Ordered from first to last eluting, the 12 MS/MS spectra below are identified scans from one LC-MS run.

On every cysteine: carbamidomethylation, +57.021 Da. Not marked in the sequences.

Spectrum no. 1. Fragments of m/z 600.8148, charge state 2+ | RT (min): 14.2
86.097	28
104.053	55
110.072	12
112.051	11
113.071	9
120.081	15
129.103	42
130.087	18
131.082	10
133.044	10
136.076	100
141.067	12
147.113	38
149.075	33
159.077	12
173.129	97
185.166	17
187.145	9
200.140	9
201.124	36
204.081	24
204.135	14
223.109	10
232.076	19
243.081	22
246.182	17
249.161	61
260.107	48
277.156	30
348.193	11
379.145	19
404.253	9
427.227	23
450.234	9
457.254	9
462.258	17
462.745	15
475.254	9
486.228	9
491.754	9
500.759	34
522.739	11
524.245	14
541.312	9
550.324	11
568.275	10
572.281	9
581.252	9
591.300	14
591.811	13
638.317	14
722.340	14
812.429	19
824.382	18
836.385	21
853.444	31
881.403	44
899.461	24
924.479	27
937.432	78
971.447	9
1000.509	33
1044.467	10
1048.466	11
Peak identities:
y1	147.11
y2	204.14
y4	404.25
y5	541.31
y8	812.43
y9	899.46
y9++	450.23
y10	1000.51
y10++	500.76
b2	201.12
y1-H2O	129.10
y1-NH3	130.09
y10-H2O++	491.75
a2	173.13
parent-H2O++	591.81
imm L/I	86.10
imm H	110.07
Leading candidate: SLTSGDVHSLGK
Certainty: high
Formula: C50H85N15O19
Precursor mass error: +0.4 ppm
Share of listed intensity explained: 31%

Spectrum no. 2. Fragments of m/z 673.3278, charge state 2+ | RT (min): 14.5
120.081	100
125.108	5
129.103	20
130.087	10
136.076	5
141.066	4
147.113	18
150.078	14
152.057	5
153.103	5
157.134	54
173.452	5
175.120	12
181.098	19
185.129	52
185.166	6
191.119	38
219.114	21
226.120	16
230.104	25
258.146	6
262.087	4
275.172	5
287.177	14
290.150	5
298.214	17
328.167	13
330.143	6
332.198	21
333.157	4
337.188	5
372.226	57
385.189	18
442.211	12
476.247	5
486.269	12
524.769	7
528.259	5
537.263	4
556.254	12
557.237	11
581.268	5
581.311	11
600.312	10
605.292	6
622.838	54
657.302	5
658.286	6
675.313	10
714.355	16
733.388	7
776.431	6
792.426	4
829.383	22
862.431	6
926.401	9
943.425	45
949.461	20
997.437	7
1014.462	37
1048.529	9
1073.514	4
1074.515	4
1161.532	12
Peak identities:
y1	147.11
y2	275.17
y3	372.23
y4	486.27
y5	600.31
y6	714.36
y7	829.38
y8	943.43
y9	1014.46
y10	1161.53
y10++	581.27
b2	185.13
b3	332.20
y1-H2O	129.10
y1-NH3	130.09
y2-NH3	258.15
y8-NH3	926.40
y9-NH3	997.44
a2	157.13
internal AF-CO	191.12
internal AF	219.11
internal PQ	226.12
internal AFA	290.15
internal FAN	333.16
imm F	120.08
Leading candidate: LAFANDNNNPQK
Certainty: high
Formula: C57H88N18O20
Precursor mass error: -0.9 ppm
Share of listed intensity explained: 61%

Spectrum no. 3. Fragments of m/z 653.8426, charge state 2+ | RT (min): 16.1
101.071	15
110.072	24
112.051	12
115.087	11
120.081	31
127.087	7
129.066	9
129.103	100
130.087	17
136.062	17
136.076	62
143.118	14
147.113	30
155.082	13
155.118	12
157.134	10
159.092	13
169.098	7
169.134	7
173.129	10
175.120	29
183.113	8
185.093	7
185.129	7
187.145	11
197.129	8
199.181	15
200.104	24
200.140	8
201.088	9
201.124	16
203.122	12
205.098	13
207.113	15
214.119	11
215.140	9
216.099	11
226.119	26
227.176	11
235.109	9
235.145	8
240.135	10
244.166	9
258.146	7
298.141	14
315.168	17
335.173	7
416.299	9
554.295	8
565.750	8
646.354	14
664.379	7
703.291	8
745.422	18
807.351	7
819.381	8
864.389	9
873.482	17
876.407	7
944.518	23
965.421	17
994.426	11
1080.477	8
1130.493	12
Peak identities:
y1	175.12
y3	416.30
y5	646.35
y6	745.42
y7	873.48
y8	944.52
y9++	554.30
b2	129.07
b3	200.10
a2	101.07
imm Y	136.08
Leading candidate: GAAYAQVDDKIR
Certainty: high
Formula: C56H91N17O19
Precursor mass error: +2.2 ppm
Share of listed intensity explained: 24%

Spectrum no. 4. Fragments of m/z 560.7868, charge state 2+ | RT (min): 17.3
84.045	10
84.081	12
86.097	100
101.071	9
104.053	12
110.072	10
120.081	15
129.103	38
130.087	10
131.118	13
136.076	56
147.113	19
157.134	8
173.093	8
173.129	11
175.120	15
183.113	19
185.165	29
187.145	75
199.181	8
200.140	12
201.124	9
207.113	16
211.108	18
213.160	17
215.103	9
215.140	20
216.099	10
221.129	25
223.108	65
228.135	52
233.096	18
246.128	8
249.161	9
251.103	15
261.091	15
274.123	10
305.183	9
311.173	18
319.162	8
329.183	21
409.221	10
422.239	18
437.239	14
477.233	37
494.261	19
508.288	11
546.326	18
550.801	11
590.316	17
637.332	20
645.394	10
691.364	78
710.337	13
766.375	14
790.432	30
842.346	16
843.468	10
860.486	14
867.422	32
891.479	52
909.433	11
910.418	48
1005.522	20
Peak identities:
y1	147.11
y3	305.18
y6	546.33
y7	645.39
y9	860.49
b2	261.09
y1-H2O	129.10
y1-NH3	130.09
y9-NH3	843.47
a2	233.10
imm E-H2O	84.05
imm K-NH3	84.08
imm M	104.05
Leading candidate: MENTVAAVTGK
Certainty: fairly high
Formula: C46H81N13O17S
Precursor mass error: -0.3 ppm
Share of listed intensity explained: 14%

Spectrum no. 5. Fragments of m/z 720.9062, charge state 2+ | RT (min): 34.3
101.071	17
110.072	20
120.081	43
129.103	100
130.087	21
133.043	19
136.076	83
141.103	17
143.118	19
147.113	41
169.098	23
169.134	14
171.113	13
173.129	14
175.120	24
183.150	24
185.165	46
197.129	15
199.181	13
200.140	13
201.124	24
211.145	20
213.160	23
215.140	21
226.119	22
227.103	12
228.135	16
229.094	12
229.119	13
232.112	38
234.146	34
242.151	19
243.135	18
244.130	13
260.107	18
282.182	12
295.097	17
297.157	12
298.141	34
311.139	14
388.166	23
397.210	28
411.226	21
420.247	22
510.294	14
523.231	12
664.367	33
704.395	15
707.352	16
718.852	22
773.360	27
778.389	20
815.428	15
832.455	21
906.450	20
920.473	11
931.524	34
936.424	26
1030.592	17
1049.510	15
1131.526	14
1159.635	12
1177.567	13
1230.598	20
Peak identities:
y1	147.11
y2	234.15
y4	420.25
y7	704.40
y8	832.46
y9	931.52
y10	1030.59
y11	1159.64
y13++	664.37
b2	211.15
b3	282.18
b4	411.23
b5	510.29
y1-H2O	129.10
y1-NH3	130.09
y8-NH3	815.43
a2	183.15
internal PAE	298.14
internal PAEV	397.21
imm Q	101.07
Leading candidate: LPAEVVQNGISVSK
Certainty: high
Formula: C63H109N17O21
Precursor mass error: -0.4 ppm
Share of listed intensity explained: 37%

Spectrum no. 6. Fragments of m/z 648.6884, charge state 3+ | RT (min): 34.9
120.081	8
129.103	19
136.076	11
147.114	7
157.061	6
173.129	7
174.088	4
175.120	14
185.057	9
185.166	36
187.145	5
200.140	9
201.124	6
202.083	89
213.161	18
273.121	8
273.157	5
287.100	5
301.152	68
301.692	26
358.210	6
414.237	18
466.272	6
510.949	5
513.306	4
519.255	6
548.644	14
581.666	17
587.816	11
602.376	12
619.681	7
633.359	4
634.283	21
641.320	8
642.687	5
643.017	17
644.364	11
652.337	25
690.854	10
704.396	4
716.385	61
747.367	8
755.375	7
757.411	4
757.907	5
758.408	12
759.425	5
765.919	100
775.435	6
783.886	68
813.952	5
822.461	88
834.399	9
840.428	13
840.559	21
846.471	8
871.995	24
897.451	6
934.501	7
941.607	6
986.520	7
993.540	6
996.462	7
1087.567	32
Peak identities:
y1	175.12
y5	602.38
y5++	301.69
y8++	466.27
y10++	587.82
y11++	652.34
y12++	716.39
y13++	765.92
y14++	822.46
y14+++	548.64
y15++	872.00
y15+++	581.67
y16+++	619.68
b2	202.08
b3	301.15
b4	414.24
b5	513.31
y13-NH3++	757.41
y14-NH3++	813.95
b2-NH3	185.06
a2	174.09
a3	273.16
parent-H2O+++	642.69
parent-NH3+++	643.02
internal VI-CO	185.17
internal VI	213.16
y13-NH3++ iso1	757.91
Leading candidate: SNVIVKENETLDSALRR
Certainty: high
Formula: C81H142N26O29
Precursor mass error: -0.1 ppm
Share of listed intensity explained: 64%

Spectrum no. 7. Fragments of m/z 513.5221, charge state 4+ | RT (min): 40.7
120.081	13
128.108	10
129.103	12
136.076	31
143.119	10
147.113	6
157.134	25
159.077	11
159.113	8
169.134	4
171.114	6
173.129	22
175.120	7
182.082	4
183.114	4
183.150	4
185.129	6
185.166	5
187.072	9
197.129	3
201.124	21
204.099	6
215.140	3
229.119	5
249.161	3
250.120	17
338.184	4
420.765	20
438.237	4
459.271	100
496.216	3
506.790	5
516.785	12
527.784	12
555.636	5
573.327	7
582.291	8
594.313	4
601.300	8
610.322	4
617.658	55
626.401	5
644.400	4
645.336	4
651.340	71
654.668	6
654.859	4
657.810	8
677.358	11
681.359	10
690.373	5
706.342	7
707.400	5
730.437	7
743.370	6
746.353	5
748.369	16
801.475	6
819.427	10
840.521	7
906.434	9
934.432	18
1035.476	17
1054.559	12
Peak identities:
y1	175.12
y6	707.40
y8++	459.27
y9++	516.79
y10++	573.33
y11++	654.86
y12++	690.37
y14+++	555.64
y16+++	617.66
y17+++	651.34
b2	201.12
b7	743.37
b8	906.43
b2-H2O	183.11
a2	173.13
internal IA-CO	157.13
internal GT	159.08
internal IA	185.13
internal AD	187.07
internal ID	229.12
imm F	120.08
imm Y	136.08
Leading candidate: VTADREAYIDPIAGTFRR
Certainty: high
Formula: C90H143N27O28
Precursor mass error: -0.1 ppm
Share of listed intensity explained: 57%

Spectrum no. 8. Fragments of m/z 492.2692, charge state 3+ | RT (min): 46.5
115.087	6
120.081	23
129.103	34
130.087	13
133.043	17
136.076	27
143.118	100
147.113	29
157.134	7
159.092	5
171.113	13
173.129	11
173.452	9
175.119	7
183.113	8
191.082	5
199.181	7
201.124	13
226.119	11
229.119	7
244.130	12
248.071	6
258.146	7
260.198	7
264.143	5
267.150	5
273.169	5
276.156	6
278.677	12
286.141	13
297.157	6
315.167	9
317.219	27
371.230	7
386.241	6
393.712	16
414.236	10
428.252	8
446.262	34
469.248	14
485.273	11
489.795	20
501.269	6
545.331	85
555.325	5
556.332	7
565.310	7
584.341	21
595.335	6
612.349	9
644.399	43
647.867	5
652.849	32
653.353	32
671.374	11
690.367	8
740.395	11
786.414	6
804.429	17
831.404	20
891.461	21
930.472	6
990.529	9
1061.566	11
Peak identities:
y1	147.11
y2	260.20
y3	317.22
y4	446.26
y5	545.33
y5++	273.17
y6	644.40
y7	804.43
y8	891.46
y9	990.53
y10	1061.57
y11++	595.34
y12++	652.85
b2	171.11
b3	286.14
b4	414.24
b5	485.27
b6	584.34
b7	671.37
b8	831.40
b9	930.47
y1-H2O	129.10
y1-NH3	130.09
y4-H2O	428.25
y7-H2O	786.41
y7-H2O++	393.71
a2	143.12
a3	258.15
a4	386.24
internal ID-CO	201.12
internal ID	229.12
internal DK	244.13
internal SC	248.07
internal DKA	315.17
imm C(cam)	133.04
y12++ iso1	653.35
Leading candidate: GIDKAVSCVVEGIK
Certainty: high
Formula: C63H111N17O21S
Precursor mass error: -0.2 ppm
Share of listed intensity explained: 73%

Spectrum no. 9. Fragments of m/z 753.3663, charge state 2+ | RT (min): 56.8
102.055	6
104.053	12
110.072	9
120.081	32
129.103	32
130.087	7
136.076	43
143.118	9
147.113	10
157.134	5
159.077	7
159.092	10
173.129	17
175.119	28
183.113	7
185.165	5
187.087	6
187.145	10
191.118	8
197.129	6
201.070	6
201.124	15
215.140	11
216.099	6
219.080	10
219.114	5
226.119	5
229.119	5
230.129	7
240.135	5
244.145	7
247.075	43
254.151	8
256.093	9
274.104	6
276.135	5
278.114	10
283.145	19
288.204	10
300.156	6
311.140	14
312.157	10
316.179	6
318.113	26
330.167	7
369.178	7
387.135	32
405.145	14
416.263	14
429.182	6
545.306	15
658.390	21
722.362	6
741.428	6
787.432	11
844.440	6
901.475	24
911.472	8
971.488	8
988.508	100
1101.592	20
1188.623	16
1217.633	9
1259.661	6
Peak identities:
y1	175.12
y2	288.20
y3	416.26
y4	545.31
y5	658.39
y6	787.43
y7	901.48
y8	988.51
y9	1101.59
y10	1188.62
y11	1259.66
b2	247.08
b3	318.11
b4	405.15
y8-NH3	971.49
b4-H2O	387.14
a2	219.08
internal AS	159.08
internal SI-CO	173.13
internal SI-H2O	183.11
internal SI	201.12
internal DAS-H2O	256.09
internal DAS	274.10
imm E	102.06
imm M	104.05
Leading candidate: MDASISNELEQLR
Certainty: high
Formula: C61H104N18O24S
Precursor mass error: -0.7 ppm
Share of listed intensity explained: 55%

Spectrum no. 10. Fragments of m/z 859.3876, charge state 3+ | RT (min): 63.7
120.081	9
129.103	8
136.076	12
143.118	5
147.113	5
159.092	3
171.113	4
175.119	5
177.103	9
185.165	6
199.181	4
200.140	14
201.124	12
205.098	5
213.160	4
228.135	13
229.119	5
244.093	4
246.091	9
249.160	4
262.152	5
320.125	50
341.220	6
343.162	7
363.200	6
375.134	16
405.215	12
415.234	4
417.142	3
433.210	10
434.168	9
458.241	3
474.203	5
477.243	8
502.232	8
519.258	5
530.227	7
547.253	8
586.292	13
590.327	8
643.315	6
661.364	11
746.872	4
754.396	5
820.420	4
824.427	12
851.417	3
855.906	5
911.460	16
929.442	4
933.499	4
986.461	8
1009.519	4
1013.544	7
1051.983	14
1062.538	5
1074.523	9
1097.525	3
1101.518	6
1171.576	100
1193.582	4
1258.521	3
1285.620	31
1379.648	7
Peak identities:
y1	147.11
y16++	855.91
y17++	929.44
y18++	986.46
y19++	1051.98
y20++	1101.52
b2	246.09
b3	375.13
b4	474.20
y1-H2O	129.10
y2-H2O	200.14
y2-NH3	201.12
imm F	120.08
Leading candidate: MNEVMNFNFGGHHDLAAMVENAK
Certainty: fairly high
Formula: C110H166N32O34S3
Precursor mass error: +0.1 ppm
Share of listed intensity explained: 18%
Likely co-fragmented peptide: GFDINPYSYALNTSR (2+, m/z 859.41): y1 175.12, b2 205.10, y2 262.15, b3 320.13, y3 363.20, b4 433.21, y4 477.24, b5 547.25, y5 590.33, y6 661.36, y7 824.43, y8 911.46, y9 1074.52, y10 1171.58, y11 1285.62

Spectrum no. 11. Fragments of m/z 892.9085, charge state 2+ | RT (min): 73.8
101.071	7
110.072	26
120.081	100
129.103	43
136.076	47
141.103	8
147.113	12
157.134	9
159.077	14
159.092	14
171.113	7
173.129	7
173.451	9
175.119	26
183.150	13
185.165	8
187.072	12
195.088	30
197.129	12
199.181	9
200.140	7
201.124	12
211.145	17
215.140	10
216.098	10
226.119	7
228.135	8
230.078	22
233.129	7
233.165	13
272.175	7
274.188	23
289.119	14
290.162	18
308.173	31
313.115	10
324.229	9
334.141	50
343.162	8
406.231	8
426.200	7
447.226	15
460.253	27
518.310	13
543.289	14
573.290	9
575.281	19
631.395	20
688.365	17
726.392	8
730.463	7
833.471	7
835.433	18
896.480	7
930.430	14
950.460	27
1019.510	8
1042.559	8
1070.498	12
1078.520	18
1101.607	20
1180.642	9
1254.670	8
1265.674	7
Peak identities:
y1	175.12
y9	1070.50
b2	230.08
b3	343.16
imm Y	136.08
Leading candidate: DNISDAVNTLAYSMDR
Certainty: fairly high
Formula: C73H117N21O29S
Precursor mass error: -1.2 ppm
Share of listed intensity explained: 11%
Likely co-fragmented peptide: HGIPLIVDNTFGTPYLIRPIEHGADVVVHSATK (4+, m/z 892.48): y1 147.11, b2 195.09, b3 308.17, y4 406.23, b5 518.31, y5 543.29, b6 631.40, b7 730.46

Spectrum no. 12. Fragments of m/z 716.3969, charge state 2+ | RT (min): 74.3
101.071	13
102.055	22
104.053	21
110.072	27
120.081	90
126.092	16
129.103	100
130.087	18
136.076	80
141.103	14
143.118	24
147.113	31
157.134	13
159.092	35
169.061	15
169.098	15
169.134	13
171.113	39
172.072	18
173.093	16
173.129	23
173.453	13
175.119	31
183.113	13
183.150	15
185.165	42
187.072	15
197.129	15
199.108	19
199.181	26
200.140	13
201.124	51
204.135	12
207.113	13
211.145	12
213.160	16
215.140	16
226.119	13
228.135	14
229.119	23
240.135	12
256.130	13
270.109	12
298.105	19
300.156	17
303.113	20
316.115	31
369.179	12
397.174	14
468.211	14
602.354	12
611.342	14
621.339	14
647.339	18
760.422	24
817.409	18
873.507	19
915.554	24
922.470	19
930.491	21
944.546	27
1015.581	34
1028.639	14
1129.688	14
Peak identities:
y1	147.11
y5	602.35
y8	915.55
y9	1028.64
y10	1129.69
b2	172.07
b3	303.11
y1-H2O	129.10
y1-NH3	130.09
imm Q	101.07
imm M	104.05
Leading candidate: NGMTLSLLLDQVK
Certainty: fairly high
Formula: C62H110N16O20S
Precursor mass error: -0.7 ppm
Share of listed intensity explained: 20%

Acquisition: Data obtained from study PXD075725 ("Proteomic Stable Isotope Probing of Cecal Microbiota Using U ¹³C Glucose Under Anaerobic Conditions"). Sample conditions: organism: mouse cecal microbiota; treatment: 100% U-13C glucose labelling; medium: deoxygenated M9 medium with 0.3 g/L sodium thioglycolate; setting: anaerobic incubation. The proteins were cleaved with trypsin. The fragmentation method was HCD, and the measurements were made on Orbitrap Fusion Lumos.